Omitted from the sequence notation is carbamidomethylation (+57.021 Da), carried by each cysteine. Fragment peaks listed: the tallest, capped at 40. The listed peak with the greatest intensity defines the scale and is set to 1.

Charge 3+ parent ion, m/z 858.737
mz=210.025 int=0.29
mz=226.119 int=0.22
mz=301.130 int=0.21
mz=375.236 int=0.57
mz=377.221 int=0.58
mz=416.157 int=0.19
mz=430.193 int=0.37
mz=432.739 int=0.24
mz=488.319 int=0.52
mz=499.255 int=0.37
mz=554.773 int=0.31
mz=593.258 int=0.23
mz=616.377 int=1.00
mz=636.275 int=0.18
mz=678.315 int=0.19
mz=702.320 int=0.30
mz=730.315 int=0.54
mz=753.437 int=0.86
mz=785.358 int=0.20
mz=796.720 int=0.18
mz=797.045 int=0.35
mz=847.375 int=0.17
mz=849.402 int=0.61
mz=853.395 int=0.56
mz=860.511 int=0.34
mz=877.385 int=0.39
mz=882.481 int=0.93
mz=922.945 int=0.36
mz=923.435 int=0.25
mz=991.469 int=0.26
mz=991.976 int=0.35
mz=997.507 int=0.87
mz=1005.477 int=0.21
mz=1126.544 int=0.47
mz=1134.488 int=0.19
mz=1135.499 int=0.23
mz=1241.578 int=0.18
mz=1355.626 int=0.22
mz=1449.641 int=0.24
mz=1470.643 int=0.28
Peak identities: int. YH (301.13) | y3 (375.24) | y6 2+ (377.22) | int. DYH (416.16) | b4 (430.19) | y7-H2O 2+ (432.74) | y4 (488.32) | y8 2+ (499.26) | y9-H2O 2+ (554.77) | b5 (593.26) | y5 (616.38) | y11 2+ (678.32) | a6 (702.32) | b6 (730.32) | y6 (753.44) | y13 2+ (785.36) | y14 2+ (849.40) | b7 (877.39) | y7 (882.48) | y15 2+ (922.95) | y16 2+ (991.47) | y16 2+ isotope (991.98) | y8 (997.51) | b8 (1005.48) | y9 (1126.54) | b19-NH3 2+ (1135.50) | y10 (1241.58) | y11 (1355.63) | y12 (1470.64)
Top hit: ADKDYHFKVDNDEN[Deamidated]EHQLSLR, 99%
Mods: deamidation on N14
Molecular formula: C110H164N32O40
Bond coverage: 15 of 20
Protein: Nucleophosmin (NPM1, P06748)
Protein positions: 25-45
Protein's organism: Homo sapiens
Stretches of unproven order: A1-D4, S19-R21

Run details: This one is from Homo sapiens. The sample: strain: HEK293T; material: cells; treatment: paclitaxel (mitotic arrest); time: mitosis; medium: DMEM with 10% fetal bovine serum; extract: anti-FLAG immunoprecipitation, in-gel digest. The protein sample was treated with trypsin for digestion. Acquisition details: instrument Q Exactive HF, fragmentation HCD.